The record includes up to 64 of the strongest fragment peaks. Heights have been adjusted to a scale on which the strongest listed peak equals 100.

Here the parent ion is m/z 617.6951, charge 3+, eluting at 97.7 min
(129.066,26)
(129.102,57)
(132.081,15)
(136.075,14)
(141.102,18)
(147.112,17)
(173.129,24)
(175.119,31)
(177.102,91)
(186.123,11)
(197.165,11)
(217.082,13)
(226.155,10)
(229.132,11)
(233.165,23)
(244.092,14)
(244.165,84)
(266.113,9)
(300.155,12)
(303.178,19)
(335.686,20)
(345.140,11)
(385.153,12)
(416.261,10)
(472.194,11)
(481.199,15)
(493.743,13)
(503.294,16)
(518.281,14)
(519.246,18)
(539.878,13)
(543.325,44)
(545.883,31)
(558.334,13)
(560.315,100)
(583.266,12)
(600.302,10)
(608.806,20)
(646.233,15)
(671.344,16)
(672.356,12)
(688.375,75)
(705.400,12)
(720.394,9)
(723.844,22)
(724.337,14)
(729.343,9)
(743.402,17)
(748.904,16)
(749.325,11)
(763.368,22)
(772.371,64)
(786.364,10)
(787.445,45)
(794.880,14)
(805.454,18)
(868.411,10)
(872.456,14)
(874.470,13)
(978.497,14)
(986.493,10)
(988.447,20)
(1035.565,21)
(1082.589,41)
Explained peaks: [(175.119, "y1"), (543.325, "y5"), (672.356, "y6"), (743.402, "y7"), (872.456, "y8"), (1082.589, "y10"), (720.394, "y13(2+)"), (748.904, "y14(2+)"), (805.454, "y15(2+)"), (186.123, "y3-H2O(2+)"), (233.165, "b5-H2O(2+)")]
Interpretation: KLIGATK(cam)PLEAEPGTIR [0.70]
Neutral mass: 1850.063 Da

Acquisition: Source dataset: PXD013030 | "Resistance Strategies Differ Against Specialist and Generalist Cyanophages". Sample conditions: organism: Synechococcus; treatment: cyanophage infection. Digestion was done with trypsin. For these measurements the instrument was Q Exactive and fragmentation was done by HCD.